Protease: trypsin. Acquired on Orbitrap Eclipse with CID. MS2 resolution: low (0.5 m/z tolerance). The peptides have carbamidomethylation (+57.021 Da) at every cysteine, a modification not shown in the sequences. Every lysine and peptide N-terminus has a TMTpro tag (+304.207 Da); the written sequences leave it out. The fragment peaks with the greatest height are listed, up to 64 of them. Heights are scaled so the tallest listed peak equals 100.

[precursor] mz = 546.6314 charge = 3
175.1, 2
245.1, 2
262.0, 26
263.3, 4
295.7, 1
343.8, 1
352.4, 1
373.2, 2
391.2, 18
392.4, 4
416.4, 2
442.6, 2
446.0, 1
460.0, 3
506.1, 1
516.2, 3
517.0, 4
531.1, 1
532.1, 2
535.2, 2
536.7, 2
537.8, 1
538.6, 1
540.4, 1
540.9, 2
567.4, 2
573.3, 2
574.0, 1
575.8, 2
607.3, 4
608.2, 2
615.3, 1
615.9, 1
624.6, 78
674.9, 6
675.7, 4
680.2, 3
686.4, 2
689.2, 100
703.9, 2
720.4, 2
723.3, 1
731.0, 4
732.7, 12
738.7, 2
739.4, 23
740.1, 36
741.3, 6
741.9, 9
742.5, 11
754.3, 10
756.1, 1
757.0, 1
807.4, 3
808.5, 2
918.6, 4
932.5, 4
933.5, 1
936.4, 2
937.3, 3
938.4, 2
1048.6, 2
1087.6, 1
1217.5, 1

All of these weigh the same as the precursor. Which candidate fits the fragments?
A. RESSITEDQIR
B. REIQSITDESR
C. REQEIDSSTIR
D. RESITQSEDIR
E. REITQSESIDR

B, REIQSITDESR.

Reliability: 99%
Assignments: 175.1 (y1+), 262.0 (y2+), 391.2 (y3+), 607.3 (y5+), 720.4 (y6+), 807.4 (y7+), 918.6 (b5+), 624.6 (b8++), 689.2 (b9++), 732.7 (b10++), 686.4 (b3-NH3+), 392.4 (y3+ isotope), 808.5 (y7+ isotope)